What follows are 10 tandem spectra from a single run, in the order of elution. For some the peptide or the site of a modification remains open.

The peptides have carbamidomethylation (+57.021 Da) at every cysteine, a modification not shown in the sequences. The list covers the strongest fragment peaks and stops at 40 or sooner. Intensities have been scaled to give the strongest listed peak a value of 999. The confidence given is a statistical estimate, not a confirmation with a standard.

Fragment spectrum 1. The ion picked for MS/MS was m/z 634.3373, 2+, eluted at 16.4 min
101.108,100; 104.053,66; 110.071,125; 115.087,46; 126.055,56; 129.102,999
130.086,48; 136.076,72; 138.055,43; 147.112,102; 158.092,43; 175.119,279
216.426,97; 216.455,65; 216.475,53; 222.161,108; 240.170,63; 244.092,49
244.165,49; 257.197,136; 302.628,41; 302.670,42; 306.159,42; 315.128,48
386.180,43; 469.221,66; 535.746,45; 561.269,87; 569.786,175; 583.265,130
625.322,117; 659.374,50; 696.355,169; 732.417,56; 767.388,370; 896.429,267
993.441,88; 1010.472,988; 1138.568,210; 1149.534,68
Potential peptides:
* KKNEALNYMR with an M+1 precursor 99%
Intensity explained: 63%
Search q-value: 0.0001
Taxon: Echinococcus multilocularis
Observed mass: 1266.660 Da (M+1 peak)
Peak identities: {"a1": 101.108, "immonium M": 104.053, "immonium Y": 136.076, "y1-NH3": 158.092, "y1": 175.119, "b2-NH3": 240.170, "internal NE": 244.092, "b2": 257.197, "y2": 306.159, "internal NEA": 315.128, "y3": 469.221, "y9-NH3^2+": 561.269, "y9^2+": 569.786, "y4": 583.265, "precursor-NH3^2+": 625.322, "y5": 696.355, "y6": 767.388, "y7": 896.429, "y8-NH3": 993.441, "y8": 1010.472, "y9": 1138.568}

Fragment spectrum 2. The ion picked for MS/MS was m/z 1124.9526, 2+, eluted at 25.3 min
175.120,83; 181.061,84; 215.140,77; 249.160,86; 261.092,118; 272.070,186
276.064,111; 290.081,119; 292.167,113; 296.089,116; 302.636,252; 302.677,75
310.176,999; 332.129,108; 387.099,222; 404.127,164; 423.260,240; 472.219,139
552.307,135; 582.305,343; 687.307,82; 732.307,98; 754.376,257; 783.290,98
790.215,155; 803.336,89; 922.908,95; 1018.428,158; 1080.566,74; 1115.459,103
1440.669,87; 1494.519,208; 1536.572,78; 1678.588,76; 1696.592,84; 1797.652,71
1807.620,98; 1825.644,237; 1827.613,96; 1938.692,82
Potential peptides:
* ECDCNESQAREDAMEIYK with an M+1 precursor 90%
Intensity explained: 64%
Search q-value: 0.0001
Taxon: Echinococcus multilocularis
Observed mass: 2247.891 Da (M+1 peak)
Peak identities: {"internal ME": 261.092, "b2-H2O": 272.070, "internal CD": 276.064, "b2": 290.081, "y2-H2O": 292.167, "y2": 310.176, "internal AME": 332.129, "b3-H2O": 387.099, "y3": 423.260, "y4": 552.307, "y6": 754.376, "b13^2+": 783.290, "b6-H2O": 790.215, "precursor-H2O^2+": 1115.459, "y12": 1440.669, "b12": 1494.519, "b14-H2O": 1678.588, "b14": 1696.592, "a15": 1797.652, "b15-H2O": 1807.620, "b15": 1825.644, "b16": 1938.692}

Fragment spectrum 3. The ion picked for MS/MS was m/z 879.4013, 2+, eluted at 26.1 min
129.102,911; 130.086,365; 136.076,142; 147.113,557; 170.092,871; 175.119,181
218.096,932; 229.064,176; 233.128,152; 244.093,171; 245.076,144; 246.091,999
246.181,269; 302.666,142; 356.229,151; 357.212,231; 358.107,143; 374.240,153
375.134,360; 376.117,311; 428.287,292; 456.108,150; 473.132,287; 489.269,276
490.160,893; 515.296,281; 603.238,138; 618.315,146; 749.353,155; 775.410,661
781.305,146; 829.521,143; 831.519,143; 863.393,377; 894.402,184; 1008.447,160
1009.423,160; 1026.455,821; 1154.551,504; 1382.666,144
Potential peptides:
* NMEDIKYNMEDQVK with an M+1 precursor 99%
Intensity explained: 75%
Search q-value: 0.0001
Taxon: Echinococcus multilocularis
Observed mass: 1756.788 Da (M+1 peak)
Peak identities: {"y1-H2O": 129.102, "y1-NH3": 130.086, "immonium Y": 136.076, "y1": 147.113, "a2": 218.096, "b2-NH3": 229.064, "internal DQ": 244.093, "internal ED": 245.076, "b2": 246.091, "y2": 246.181, "y3-H2O": 356.229, "y3-NH3": 357.212, "b3-NH3": 358.107, "y3": 374.240, "b3": 375.134, "internal MED": 376.117, "b4-NH3": 473.132, "y4": 489.269, "b4": 490.160, "y5": 618.315, "y6": 749.353, "y7": 863.393, "b7": 894.402, "b8": 1008.447, "y8-NH3": 1009.423, "y8": 1026.455, "y9": 1154.551, "y11": 1382.666}

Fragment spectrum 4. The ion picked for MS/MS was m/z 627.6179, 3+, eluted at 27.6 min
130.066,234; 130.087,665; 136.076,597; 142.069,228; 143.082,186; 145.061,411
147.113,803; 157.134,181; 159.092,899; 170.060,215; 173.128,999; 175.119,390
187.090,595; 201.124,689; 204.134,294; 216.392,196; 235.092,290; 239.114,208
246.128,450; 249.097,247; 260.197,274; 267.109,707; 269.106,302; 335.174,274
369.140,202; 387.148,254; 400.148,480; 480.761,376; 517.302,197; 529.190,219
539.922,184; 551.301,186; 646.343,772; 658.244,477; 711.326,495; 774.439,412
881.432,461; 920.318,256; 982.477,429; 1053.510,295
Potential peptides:
* MMHEFEDWKEEQIK with an M+1 precursor 99%
Intensity explained: 39%
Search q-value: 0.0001
Taxon: Echinococcus multilocularis
Observed mass: 1879.832 Da (M+1 peak)
Peak identities: {"y1-NH3": 130.087, "y1": 147.113, "immonium W": 159.092, "a2": 235.092, "y2": 260.197, "b3": 400.148, "y7^2+": 480.761, "y4": 517.302, "b4": 529.190, "y12^3+": 539.922, "y5": 646.343, "b5-H2O": 658.244, "y6": 774.439, "b7": 920.318}

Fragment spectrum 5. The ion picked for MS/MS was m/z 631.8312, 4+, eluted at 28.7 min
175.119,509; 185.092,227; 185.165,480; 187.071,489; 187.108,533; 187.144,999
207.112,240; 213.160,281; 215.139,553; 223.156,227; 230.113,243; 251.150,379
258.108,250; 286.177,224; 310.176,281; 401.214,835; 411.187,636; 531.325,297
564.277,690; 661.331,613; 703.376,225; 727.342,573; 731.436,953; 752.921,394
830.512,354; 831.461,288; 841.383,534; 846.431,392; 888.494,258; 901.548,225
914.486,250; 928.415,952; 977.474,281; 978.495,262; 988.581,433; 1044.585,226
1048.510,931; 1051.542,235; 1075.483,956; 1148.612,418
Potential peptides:
* HLPPSEVQ[Deamidated]EPGLHYHEAILGAVK with an M+2 precursor 35%
* HLPPSEVQEPGLHYHEAILGAVK with an M+3 precursor 10%
Observed mass: 2523.296 Da (M+2 peak)
Peak identities under the best match: {"a2": 223.156, "b2": 251.150, "b6": 661.331, "y14^2+": 752.921}

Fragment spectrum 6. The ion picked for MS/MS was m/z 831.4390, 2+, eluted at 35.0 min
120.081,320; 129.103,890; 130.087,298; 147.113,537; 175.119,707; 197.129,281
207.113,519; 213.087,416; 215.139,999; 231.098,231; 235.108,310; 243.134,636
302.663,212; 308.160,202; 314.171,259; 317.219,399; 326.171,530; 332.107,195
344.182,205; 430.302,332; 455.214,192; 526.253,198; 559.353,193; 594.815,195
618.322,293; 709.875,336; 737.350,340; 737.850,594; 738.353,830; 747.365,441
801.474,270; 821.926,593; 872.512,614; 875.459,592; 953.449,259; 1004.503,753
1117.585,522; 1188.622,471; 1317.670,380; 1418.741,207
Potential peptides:
* ELTDDSKALEELGLK with an M+1 precursor 99%
Intensity explained: 44%
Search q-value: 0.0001
Taxon: Echinococcus multilocularis
Observed mass: 1660.863 Da (M+1 peak)
Peak identities: {"y1-H2O": 129.103, "y1-NH3": 130.087, "y1": 147.113, "a2": 215.139, "b2": 243.134, "internal ALE": 314.171, "y3": 317.219, "b3-H2O": 326.171, "internal TDD": 332.107, "b3": 344.182, "y4": 430.302, "y13^2+": 709.875, "y7": 801.474, "precursor-H2O^2+": 821.926, "y8": 872.512, "y13": 1418.741}

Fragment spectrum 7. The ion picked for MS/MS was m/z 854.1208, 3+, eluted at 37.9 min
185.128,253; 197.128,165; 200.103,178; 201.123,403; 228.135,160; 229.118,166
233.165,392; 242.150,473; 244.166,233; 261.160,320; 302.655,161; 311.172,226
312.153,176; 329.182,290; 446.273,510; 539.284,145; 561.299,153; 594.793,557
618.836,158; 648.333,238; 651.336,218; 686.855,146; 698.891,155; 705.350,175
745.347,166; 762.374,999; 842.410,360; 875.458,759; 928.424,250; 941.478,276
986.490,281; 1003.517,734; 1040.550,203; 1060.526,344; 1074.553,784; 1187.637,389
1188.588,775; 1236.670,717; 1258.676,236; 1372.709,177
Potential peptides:
* IFYVGHSQGAQIALAQLNSDASLR with an M+1 precursor 99%
Intensity explained: 71%
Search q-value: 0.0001
Taxon: Echinococcus multilocularis
Observed mass: 2559.341 Da (M+1 peak)
Peak identities: {"internal IA": 185.128, "internal AQ": 200.103, "internal SL": 201.123, "internal LN": 228.135, "a2": 233.165, "internal QI": 242.150, "b2": 261.160, "y4": 446.273, "y5": 561.299, "b11^2+": 594.793, "y6": 648.333, "b12^2+": 651.336, "b13^2+": 686.855, "y7-NH3": 745.347, "y7": 762.374, "y8": 875.458, "y9-NH3": 986.490, "y9": 1003.517, "b10": 1060.526, "y10": 1074.553, "y11": 1187.637, "b11": 1188.588, "y12": 1258.676, "b13": 1372.709}

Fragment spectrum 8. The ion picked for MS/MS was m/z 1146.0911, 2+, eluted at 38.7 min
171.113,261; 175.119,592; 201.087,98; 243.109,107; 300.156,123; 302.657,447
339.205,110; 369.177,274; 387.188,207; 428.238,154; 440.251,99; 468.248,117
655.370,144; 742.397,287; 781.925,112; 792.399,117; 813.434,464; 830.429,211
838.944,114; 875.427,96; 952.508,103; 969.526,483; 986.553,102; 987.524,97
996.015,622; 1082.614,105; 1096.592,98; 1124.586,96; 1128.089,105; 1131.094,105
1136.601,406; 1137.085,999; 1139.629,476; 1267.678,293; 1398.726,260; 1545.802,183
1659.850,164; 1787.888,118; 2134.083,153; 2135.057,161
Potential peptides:
* VAESVQNFMQGLGVASGAVNRR with an M+1 precursor 90%
Intensity explained: 83%
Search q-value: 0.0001
Taxon: Echinococcus multilocularis
Observed mass: 2290.168 Da (M+1 peak)
Peak identities: {"b2": 171.113, "y1": 175.119, "internal AE": 201.087, "internal QN": 243.109, "b3": 300.156, "b4-H2O": 369.177, "b4": 387.188, "y3-NH3": 428.238, "b5-H2O": 468.248, "y6-NH3": 655.370, "y7-NH3": 742.397, "y15^2+": 781.925, "y8-NH3": 813.434, "y16-NH3^2+": 830.429, "y16^2+": 838.944, "b8": 875.427, "y18^2+": 952.508, "y10-NH3": 969.526, "y10": 986.553, "y19^2+": 996.015, "y11-NH3": 1082.614, "precursor-H2O^2+": 1136.601, "precursor-NH3^2+": 1137.085, "y12-NH3": 1139.629, "y13-NH3": 1267.678, "y14-NH3": 1398.726, "y15-NH3": 1545.802, "y16-NH3": 1659.850, "y17-NH3": 1787.888}

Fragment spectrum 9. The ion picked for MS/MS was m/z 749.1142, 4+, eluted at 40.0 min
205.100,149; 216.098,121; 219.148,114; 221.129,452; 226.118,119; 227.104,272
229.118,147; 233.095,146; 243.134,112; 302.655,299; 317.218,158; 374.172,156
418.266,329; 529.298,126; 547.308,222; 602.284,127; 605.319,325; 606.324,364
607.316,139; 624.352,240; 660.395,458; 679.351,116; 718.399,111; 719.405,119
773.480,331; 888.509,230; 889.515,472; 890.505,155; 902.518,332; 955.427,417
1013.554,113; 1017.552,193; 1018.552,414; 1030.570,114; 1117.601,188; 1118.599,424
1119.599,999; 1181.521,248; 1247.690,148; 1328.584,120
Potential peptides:
* MTASIHQDAPEFVEMSTSQEILETGIK with an M+1 precursor 90%
Intensity explained: 42%
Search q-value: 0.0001
Taxon: Echinococcus multilocularis
Observed mass: 2992.428 Da (M+1 peak)
Peak identities: {"a2": 205.100, "b2": 233.095, "y3": 317.218, "internal PEF": 374.172, "y4": 418.266, "y5-H2O": 529.298, "y5": 547.308, "internal PEFVE": 602.284, "y6": 660.395, "y7": 773.480, "y8": 902.518, "b9": 955.427, "y9-NH3": 1013.554, "y9": 1030.570, "y10": 1117.601, "y10 13C": 1118.599, "b11": 1181.521, "b12": 1328.584}

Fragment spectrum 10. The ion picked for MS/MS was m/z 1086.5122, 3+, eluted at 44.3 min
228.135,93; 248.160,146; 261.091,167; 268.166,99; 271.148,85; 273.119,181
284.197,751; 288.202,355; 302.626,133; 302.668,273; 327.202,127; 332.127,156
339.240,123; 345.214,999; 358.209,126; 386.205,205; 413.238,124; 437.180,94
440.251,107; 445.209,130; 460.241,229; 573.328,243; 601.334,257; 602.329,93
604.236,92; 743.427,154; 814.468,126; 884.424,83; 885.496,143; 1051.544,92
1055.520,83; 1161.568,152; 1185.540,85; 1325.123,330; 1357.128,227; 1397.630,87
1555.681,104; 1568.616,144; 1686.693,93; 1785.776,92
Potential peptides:
* VLAMEPNGGYDAMNDRYVDM[Oxidation]IAAGIIDPTK with an M+1 precursor 35%
* VLAMEPN[Deamidated]GGYDAMNDRYVDM[Oxidation]IAAGIIDPTK 30%
* VLAMEPNGGYDAM[Oxidation]NDRYVDMIAAGIIDPTK with an M+1 precursor 20%
Taxon: Echinococcus multilocularis
Observed mass: 3256.515 Da (M+1 peak)
Peak identities under the best match: {"y2": 248.160, "internal ME": 261.091, "b3": 284.197, "y3-H2O": 327.202, "internal AME": 332.127, "y3": 345.214, "internal LAME": 445.209, "y4": 460.241, "y5": 573.328, "internal PNGGYD": 604.236, "y7": 743.427, "y8": 814.468, "y9": 885.496, "y19^2+": 1055.520, "y25^2+": 1357.128}

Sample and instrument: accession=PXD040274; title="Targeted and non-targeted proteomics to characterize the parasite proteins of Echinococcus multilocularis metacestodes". The sample is from Echinococcus multilocularis. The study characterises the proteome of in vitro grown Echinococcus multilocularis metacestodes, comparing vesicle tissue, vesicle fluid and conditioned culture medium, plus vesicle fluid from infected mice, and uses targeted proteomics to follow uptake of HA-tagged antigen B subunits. Experimental condition: material: metacestode vesicle tissue; method: nanoLC C18, Q Exactive, data-dependent label-free. For digestion, trypsin was used. Fragmentation was done with HCD.